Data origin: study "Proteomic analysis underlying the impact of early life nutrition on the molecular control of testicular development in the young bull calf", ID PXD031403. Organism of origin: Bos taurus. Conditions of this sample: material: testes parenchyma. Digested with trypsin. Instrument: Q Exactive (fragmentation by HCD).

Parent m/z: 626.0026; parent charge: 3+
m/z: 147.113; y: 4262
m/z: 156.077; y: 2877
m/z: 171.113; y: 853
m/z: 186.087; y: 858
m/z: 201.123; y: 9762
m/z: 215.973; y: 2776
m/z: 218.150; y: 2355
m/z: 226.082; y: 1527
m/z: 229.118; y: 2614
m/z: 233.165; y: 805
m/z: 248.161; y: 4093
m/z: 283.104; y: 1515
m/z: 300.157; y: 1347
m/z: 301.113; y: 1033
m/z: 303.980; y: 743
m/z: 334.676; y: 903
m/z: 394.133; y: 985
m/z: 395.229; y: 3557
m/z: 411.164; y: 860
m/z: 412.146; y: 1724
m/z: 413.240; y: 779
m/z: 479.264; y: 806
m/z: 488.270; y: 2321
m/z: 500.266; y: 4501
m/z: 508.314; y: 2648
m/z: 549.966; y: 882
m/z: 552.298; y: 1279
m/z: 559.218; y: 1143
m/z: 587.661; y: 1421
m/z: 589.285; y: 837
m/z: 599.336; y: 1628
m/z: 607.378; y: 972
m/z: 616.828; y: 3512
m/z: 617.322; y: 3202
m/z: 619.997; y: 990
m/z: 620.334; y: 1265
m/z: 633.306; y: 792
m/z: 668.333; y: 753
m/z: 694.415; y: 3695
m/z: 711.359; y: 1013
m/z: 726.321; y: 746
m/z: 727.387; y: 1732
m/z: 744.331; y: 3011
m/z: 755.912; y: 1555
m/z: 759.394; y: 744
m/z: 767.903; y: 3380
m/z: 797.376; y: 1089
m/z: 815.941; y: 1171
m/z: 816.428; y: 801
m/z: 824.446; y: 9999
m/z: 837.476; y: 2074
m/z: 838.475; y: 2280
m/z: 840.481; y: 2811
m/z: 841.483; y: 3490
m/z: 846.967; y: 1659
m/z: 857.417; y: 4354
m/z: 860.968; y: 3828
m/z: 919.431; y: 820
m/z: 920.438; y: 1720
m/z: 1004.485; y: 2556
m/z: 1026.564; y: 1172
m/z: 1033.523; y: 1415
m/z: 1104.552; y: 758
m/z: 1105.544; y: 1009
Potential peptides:
1. DILLRPELEELRNEH (very strong, 99%)
Explained intensity: 33%
From protein: NADH-cytochrome b5 reductase 3 (CYB5R3, P07514)
Position in protein: 215-229
Protein's organism: Bos taurus
Fragment matches: 156.077 -> y1 | 201.123 -> a2 | 229.118 -> b2 | 334.676 -> y5^2 | 549.966 -> y13^3 | 587.661 -> y14^3 | 619.997 -> p-H2O^3 | 620.334 -> p-NH3^3 | 633.306 -> y10^2 | 711.359 -> y11^2 | 759.394 -> y12-NH3^2 | 767.903 -> y12^2 | 815.941 -> y13-NH3^2 | 824.446 -> y13^2 | 837.476 -> b7 | 860.968 -> b14^2